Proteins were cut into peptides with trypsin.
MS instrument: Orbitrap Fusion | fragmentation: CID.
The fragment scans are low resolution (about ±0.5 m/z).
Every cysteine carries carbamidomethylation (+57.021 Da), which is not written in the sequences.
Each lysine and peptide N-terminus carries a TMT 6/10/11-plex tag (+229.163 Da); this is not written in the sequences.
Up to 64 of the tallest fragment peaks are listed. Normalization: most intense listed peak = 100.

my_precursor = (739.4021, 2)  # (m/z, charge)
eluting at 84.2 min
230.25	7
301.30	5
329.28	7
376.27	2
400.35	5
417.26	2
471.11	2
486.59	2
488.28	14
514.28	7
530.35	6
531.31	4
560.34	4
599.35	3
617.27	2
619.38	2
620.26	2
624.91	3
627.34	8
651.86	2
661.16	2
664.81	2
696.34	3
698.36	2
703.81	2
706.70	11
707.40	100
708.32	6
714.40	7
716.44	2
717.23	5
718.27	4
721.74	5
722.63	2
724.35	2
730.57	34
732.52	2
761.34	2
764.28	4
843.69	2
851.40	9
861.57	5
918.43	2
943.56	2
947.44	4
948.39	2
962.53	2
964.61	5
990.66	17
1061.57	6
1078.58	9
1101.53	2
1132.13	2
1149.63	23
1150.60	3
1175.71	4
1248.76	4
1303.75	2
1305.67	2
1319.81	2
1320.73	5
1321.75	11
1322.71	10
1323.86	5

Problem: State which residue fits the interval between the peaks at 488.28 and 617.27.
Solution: A residue mass of 129.04, that of glutamate (E), matches the observed gap of 128.99.

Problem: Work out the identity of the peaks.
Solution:
  417.26 y_3 +NQR
  488.28 y_4 +A
  617.27 y_5 +E
  851.40 y_7 +SF
  964.61 y_8 +L
  1078.58 y_9 +N
  1149.63 y_10 +A
  329.28 b_1 +V
  400.35 b_2 +A
  514.28 b_3 +N
  627.34 b_4 +L
  714.40 b_5 +S
  861.57 b_6 +F
  990.66 b_7 +E
  1175.71 b_9 +AN
  1303.75 b_10 +Q
  947.44 y_8-NH3
  301.30 a_1
  730.57 parent-H2O²⁺
  948.39 y_8-NH3 M+1
  1150.60 y_10 M+1

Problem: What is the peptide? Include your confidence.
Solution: VANLSFEANQR (confident, 99%)

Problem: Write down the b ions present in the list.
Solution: b1, b2, b3, b4, b5, b6, b7, b9 and b10.

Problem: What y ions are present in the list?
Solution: y3, y4, y5, y7, y8, y9 and y10.

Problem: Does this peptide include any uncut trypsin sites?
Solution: Count: 0.